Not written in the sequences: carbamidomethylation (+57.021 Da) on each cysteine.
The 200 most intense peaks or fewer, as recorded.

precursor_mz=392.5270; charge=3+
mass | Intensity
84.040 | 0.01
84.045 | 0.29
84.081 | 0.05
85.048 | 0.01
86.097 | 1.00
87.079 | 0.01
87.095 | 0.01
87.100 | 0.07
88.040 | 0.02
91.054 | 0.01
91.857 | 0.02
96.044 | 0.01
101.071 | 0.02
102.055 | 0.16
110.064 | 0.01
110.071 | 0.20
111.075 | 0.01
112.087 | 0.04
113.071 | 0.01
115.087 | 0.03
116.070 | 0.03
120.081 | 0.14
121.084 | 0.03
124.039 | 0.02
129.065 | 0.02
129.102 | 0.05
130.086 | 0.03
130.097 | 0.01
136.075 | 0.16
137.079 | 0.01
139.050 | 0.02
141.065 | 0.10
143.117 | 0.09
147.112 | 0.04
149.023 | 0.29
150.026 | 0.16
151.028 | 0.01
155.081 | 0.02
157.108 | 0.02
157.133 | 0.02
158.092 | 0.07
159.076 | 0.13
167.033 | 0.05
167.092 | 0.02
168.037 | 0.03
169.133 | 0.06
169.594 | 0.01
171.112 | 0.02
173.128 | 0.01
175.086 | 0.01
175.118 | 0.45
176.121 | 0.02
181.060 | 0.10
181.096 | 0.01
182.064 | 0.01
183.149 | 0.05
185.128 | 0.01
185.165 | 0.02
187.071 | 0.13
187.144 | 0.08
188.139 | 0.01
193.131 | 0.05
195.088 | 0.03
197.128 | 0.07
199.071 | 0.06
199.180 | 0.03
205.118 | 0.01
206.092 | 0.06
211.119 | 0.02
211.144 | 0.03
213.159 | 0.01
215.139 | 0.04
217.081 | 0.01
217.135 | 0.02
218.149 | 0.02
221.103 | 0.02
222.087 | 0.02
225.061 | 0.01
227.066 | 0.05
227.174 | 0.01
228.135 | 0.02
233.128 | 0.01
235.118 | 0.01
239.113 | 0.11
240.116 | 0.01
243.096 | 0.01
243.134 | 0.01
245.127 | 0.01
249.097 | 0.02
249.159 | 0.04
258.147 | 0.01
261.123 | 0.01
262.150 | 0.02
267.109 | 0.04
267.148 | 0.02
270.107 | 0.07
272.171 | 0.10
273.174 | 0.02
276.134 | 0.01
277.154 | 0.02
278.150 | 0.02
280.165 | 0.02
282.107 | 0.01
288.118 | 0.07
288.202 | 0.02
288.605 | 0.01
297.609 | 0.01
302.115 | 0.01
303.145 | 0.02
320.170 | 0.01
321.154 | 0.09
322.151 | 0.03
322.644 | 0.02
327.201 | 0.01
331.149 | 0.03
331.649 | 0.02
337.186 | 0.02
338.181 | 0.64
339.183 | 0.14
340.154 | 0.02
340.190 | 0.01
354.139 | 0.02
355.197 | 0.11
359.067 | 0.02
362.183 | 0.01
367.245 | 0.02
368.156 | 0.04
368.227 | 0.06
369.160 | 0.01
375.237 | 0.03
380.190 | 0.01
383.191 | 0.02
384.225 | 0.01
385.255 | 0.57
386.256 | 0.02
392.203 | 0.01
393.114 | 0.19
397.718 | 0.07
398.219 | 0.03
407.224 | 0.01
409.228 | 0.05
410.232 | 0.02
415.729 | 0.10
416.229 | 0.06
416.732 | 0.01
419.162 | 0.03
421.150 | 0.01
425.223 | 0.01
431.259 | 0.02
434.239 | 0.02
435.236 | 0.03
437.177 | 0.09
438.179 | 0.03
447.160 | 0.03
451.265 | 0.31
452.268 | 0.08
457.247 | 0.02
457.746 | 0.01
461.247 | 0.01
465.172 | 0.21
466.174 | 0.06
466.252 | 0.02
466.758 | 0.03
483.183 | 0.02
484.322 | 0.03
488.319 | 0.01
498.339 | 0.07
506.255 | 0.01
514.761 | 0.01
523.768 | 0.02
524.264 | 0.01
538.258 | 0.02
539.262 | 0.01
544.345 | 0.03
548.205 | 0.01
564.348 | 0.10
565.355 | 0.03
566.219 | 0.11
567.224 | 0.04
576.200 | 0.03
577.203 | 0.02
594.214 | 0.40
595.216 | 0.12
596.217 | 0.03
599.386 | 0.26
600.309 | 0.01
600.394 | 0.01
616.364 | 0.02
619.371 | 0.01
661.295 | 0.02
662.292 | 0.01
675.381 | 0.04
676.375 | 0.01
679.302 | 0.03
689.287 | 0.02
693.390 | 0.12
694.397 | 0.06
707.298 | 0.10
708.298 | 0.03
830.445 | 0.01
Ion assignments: 86.097 is immonium L/I, 338.181 is y2, 175.118 is y1, 594.214 is b5-H2O, 451.265 is y3, 84.045 is immonium E-H2O, 465.172 is b4-H2O, 110.071 is immonium H, 136.075 is immonium Y, 102.055 is a1, 339.183 is y2 M+1, 693.390 is y5, 595.216 is b5-H2O M+1, 239.113 is internal TH, 415.729 is y6++, 564.348 is y4, 707.298 is b6-H2O, 321.154 is y2-NH3, 452.268 is y3 M+1, 158.092 is y1-NH3, 87.100 is immonium L/I M+1, 694.397 is y5 M+1, 416.229 is y6++ M+1, 466.174 is b4-H2O M+1, 227.066 is b2-H2O, 215.139 is internal EL-CO, 368.156 is internal THE, 249.159 is internal LY-CO, 675.381 is y5-H2O, 112.087 is immonium R-NH3, 267.109 is internal HE, 199.180 is internal LL-CO, 565.355 is y4 M+1, 596.217 is b5-H2O M+2, 708.298 is b6-H2O M+1, 176.121 is y1 M+1, 88.040 is immonium D, 249.097 is internal HE-H2O, 466.252 is y7++, 457.247 is y7-H2O++, 434.239 is y3-NH3, 483.183 is b4, 211.119 is internal TH-CO, 157.108 is y1-H2O, 277.154 is internal LY, 354.139 is internal DTH, 221.103 is internal TH-H2O, 523.768 is y8++, 85.048 is immonium E-H2O M+1, 243.134 is internal EL, 457.746 is y7-H2O++ M+1, 240.116 is internal TH M+1, 217.081 is a2, 416.732 is y6++ M+2, 297.609 is b5-H2O++, 227.174 is internal LL, 362.183 is internal HEL-H2O, 137.079 is immonium Y M+1, 169.594 is y2++, 369.160 is internal THE M+1, 514.761 is y8-H2O++, 111.075 is immonium H M+1, 320.170 is y2-H2O, 340.190 is y2 M+2, 830.445 is y6, 380.190 is internal HEL
Matches:
  EDTHELLYR - very strong, 99%
PTMs: none | Molecular formula: C51H78N14O18 | Backbone bonds with an ion: 8 of 8 | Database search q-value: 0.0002 | From protein: Multisite-specific tRNA:(cytosine-C(5))-methyltransferase (NCL1, P38205) | Residues: 633-641 | Species: Saccharomyces cerevisiae | Measured neutral mass: 1174.559 Da

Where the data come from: The sample under study is from Saccharomyces cerevisiae. The peptides result from digestion with trypsin. Fragmentation: HCD; instrument: Q Exactive.